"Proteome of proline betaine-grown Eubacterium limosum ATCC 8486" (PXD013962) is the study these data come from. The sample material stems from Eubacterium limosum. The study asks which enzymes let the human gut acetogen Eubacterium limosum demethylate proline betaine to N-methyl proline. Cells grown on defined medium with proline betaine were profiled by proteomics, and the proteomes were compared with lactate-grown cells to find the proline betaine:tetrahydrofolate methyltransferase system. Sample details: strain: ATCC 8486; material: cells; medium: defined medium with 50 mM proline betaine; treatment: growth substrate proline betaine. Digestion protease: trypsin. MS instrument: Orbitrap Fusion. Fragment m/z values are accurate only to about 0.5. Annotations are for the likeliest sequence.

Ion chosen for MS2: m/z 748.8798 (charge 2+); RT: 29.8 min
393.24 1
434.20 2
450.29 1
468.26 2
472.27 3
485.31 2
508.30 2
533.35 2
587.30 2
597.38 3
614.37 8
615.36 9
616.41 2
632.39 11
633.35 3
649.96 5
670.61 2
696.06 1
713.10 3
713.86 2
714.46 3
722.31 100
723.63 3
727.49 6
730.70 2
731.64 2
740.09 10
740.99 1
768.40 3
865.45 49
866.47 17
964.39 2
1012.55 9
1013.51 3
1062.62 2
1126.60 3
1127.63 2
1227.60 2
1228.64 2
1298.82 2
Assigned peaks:
- y3, 393.24
- y4, 508.30
- y6, 768.40
- y7, 865.45
- y8, 1012.55
- y9, 1126.60
- y10, 1227.60
- y11 2+, 649.96
- b5, 485.31
- b6, 632.39
- b5-NH3, 468.26
- b6-NH3, 615.36
- b6-H2O or y10 2+, 614.37
- precursor-H2O 2+, 740.09
- b6-NH3 M+1, 616.41
- b6 M+1, 633.35
- y7 M+1, 866.47
- y8 M+1, 1013.51
- y9 M+1, 1127.63
- y10 M+1, 1228.64
Suggested sequence: VVATNFPPYDFAR [99%]
PTMs: none | Formula: C71H101N17O19 | Theoretical neutral mass: 1495.7460 Da | Mass error: -0.6 ppm | Intensity explained: 50% | Bond coverage: 8 of 12 | Precursor neutral mass: 1495.745 Da